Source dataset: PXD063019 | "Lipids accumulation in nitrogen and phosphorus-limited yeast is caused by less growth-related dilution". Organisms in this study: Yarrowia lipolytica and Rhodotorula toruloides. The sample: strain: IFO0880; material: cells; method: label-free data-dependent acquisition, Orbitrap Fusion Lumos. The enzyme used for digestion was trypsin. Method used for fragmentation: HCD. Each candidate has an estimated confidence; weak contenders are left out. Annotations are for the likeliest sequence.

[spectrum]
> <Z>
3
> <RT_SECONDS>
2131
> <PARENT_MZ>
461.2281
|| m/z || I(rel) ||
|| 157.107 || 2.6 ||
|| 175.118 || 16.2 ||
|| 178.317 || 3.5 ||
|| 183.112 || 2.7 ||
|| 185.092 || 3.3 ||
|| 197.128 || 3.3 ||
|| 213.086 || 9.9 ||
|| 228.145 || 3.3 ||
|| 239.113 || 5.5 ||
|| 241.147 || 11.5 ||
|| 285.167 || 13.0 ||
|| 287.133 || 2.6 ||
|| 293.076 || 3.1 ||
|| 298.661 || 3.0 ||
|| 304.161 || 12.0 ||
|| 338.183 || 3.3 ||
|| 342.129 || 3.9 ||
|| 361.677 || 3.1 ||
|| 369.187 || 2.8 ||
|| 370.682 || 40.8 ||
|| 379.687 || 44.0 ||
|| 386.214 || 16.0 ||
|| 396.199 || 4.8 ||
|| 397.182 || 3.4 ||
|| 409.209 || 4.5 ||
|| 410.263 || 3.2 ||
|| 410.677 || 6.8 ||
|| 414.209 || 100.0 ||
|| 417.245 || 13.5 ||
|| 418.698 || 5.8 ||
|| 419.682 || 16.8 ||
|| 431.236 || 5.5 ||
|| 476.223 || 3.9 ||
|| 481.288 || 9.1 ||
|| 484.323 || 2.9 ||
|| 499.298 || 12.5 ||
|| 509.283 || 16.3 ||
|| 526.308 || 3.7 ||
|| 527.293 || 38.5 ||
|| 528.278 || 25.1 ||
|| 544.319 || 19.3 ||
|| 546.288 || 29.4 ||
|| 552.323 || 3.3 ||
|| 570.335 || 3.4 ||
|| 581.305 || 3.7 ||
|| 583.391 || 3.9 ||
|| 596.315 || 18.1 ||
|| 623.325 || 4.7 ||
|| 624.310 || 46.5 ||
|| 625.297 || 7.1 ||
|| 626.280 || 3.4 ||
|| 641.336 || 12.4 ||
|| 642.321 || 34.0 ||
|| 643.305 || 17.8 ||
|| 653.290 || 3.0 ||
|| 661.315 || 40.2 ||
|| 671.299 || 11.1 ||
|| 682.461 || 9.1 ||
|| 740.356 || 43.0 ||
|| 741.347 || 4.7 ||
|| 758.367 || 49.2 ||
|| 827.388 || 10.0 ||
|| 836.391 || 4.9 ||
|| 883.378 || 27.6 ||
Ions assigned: 157.107 -> y1-H2O, 175.118 -> y1, 185.092 -> int(PD-CO), 213.086 -> int(PD), 228.145 -> b2, 285.167 -> b3, 287.133 -> y2-NH3, 304.161 -> y2, 342.129 -> int(PDE), 370.682 -> y6-H2O^2+, 379.687 -> y6^2+, 386.214 -> a4, 396.199 -> b4-H2O, 397.182 -> b4-NH3, 414.209 -> b4, 417.245 -> y3, 418.698 -> b8^2+, 419.682 -> y7-NH3^2+, 476.223 -> y8-NH3^2+, 499.298 -> a5, 509.283 -> b5-H2O, 527.293 -> b5, 528.278 -> y4-H2O, 546.288 -> y4, 596.315 -> a6, 624.310 -> b6, 643.305 -> y5-H2O, 661.315 -> y5, 740.356 -> y6-H2O, 741.347 -> y6-NH3, 758.367 -> y6, 836.391 -> b8
Call: RAGELN[Ammonia-loss]PDELER
Confidence in the match: 0.90
Mods: ammonia loss on N6
Theoretical neutral mass: 1380.6634 Da
Backbone bonds with an ion: 10 of 11
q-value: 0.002
Protein: 40S ribosomal protein s18 (FGENESH: predicted gene_2.380, A0A061AEQ7)
Location: 58-69
Measured neutral mass: 1380.662 Da